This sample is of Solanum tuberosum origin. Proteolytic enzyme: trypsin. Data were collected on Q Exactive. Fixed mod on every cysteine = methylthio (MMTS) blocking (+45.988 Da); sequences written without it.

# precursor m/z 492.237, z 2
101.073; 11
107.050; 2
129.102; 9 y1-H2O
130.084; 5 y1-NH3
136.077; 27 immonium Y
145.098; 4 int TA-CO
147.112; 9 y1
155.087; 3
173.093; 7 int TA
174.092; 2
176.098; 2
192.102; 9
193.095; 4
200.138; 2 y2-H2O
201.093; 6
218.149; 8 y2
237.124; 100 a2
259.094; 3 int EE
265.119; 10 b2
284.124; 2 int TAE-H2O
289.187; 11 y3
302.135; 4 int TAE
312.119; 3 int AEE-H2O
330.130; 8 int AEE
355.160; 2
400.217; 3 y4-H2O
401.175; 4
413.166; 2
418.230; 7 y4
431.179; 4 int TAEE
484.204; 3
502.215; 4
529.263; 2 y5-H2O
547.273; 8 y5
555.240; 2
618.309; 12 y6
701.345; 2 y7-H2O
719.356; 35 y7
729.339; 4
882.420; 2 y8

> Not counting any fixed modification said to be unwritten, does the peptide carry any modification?
Negative.

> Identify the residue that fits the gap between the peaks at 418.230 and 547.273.
It works out to 129.043, which fits glutamate (E) (residue mass 129.043).

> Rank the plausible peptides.
TYTAEEAAK - very strong

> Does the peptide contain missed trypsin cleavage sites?
None present.

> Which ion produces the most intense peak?
The ion at m/z 237.124 is a2, corresponding to the first 2 residues (TY), charge 1+, minus CO.

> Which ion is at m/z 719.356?
The peak at m/z 719.356 is assigned to y7, which represents the last 7 residues (TAEEAAK), charge 1+.